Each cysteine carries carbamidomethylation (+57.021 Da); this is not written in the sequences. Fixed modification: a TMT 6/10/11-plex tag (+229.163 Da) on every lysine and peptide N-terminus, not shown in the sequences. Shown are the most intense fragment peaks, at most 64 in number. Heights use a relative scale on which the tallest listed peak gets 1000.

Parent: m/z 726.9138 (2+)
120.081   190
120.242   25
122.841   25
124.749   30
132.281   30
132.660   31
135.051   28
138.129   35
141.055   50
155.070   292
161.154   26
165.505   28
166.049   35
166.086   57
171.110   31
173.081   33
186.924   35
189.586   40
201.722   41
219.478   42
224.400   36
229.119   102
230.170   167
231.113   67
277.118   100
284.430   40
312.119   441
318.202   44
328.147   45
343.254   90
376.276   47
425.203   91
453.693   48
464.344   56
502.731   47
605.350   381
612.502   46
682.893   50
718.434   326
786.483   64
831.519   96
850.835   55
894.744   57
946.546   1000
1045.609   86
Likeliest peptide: LFDLLDVLEF
Confidence in the match: 99%
Modified residues: only the fixed ones; Monoisotopic mass: 1451.8115 Da; Error: +1.1 ppm; Matched intensity: 55%; Cleavages seen: 7 of 9; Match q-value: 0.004; Precursor neutral mass: 1451.813 Da; Termini: one end was not made by the enzyme
Peak labels: {"120.081": "imm F", "166.086": "y1", "229.119": "DL internal", "230.170": "whole tag", "277.118": "y2-H2O", "343.254": "b1", "605.350": "b3", "718.434": "b4", "831.519": "b5", "946.546": "b6", "1045.609": "b7"}

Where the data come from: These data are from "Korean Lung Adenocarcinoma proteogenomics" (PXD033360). Sample origin: Homo sapiens. Recorded for this sample: material: lung tissue; clinical group: never-smoker lung adenocarcinoma without EGFR or ALK alteration; extract: tryptic peptides, high-pH reversed-phase fraction, global proteome; fraction: 10. The protease used was trypsin. Instrument: Q Exactive (fragmentation by HCD).